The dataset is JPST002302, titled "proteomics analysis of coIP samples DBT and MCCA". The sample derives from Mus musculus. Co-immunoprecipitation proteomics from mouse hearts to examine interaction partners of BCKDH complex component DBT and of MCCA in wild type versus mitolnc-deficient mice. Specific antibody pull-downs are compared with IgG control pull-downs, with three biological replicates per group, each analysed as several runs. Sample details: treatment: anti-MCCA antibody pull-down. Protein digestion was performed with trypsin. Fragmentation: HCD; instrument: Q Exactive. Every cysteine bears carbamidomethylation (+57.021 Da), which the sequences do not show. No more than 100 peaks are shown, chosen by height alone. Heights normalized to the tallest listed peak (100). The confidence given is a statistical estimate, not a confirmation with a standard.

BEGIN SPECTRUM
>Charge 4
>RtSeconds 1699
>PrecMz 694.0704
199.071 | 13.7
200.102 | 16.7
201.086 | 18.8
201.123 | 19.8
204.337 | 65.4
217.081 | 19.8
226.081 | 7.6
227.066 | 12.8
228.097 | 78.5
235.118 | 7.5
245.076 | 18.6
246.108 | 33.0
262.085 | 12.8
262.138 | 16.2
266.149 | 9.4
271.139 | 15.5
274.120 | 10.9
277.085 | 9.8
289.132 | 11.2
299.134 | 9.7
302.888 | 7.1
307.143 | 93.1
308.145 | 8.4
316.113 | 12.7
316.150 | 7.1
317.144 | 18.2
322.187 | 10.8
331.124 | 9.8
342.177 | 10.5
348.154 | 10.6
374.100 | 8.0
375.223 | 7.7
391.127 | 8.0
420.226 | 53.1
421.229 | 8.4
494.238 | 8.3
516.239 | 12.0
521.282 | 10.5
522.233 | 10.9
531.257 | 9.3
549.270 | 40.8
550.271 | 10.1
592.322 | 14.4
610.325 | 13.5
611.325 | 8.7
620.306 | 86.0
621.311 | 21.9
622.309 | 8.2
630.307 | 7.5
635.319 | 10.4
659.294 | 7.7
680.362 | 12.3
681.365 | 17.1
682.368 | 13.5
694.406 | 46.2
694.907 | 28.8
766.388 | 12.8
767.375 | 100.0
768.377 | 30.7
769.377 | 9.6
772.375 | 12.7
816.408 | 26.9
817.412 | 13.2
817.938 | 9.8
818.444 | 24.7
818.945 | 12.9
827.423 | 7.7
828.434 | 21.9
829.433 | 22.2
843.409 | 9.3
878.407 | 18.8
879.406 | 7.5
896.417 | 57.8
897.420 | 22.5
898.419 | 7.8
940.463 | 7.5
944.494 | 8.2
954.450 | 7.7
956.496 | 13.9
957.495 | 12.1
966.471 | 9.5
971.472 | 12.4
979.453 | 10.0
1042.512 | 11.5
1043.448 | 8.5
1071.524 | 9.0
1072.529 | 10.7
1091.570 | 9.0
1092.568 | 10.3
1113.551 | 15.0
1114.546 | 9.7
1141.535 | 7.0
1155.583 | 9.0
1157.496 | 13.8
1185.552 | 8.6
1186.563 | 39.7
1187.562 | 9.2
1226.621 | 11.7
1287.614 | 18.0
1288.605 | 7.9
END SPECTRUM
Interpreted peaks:
| m/z | ion |
|---|---|
| 307.143 | y2 |
| 420.226 | y3 |
| 549.270 | y4 |
| 620.306 | y5 |
| 767.375 | y6 |
| 896.417 | y7 |
| 1043.448 | y8 |
| 522.233 | y8 2+ |
| 1157.496 | y9 |
| 246.108 | b3 |
| 317.144 | b4 |
| 516.239 | b6 |
| 766.388 | b8 |
| 1287.614 | b13 |
| 289.132 | y2-H2O |
| 531.257 | y4-H2O |
| 878.407 | y7-H2O |
| 979.453 | y8-CH4SO |
| 228.097 | b3-H2O |
| 299.134 | b4-H2O |
| 199.071 | int SE-H2O |
| 200.102 | int AQ |
| 201.086 | int AE |
| 201.123 | int LS |
| 217.081 | int SE |
| 235.118 | int HP |
| 262.085 | int NM(+15.99) |
| 271.139 | int AAQ |
| 274.120 | int LC |
| 277.085 | int M(+15.99)E |
| 322.187 | int AIH |
| 331.124 | int SEN |
| 342.177 | int AAQA |
| 348.154 | int EFA |
| 391.127 | int ENM(+15.99) |
| 635.319 | int PGYGFL |
| 308.145 | y2 isotope |
| 421.229 | y3 isotope |
| 550.271 | y4 isotope |
| 621.311 | y5 isotope |
| 622.309 | y5 2nd isotope |
| 768.377 | y6 isotope |
| 769.377 | y6 2nd isotope |
| 879.406 | y7-H2O isotope |
| 897.420 | y7 isotope |
| 898.419 | y7 2nd isotope |
Shortlist:
1. SSAAQAIHPGYGFLSENM(+15.99)EFAELCK [99%]
Modifications: oxidation on M18 | Theoretical neutral mass: 2772.2524 Da | Precursor error: +0.1 ppm | Share of listed intensity explained: 58% | Bonds covered: 13 of 24 | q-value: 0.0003 | Protein match: Methylcrotonoyl-CoA carboxylase subunit alpha, mitochondrial (Mccc1, Q99MR8) | Location: 115-139 | Stretches of unproven order: S1-A3, Q5-A6, I7-H8, P9-F13, L14-E16, C24-K25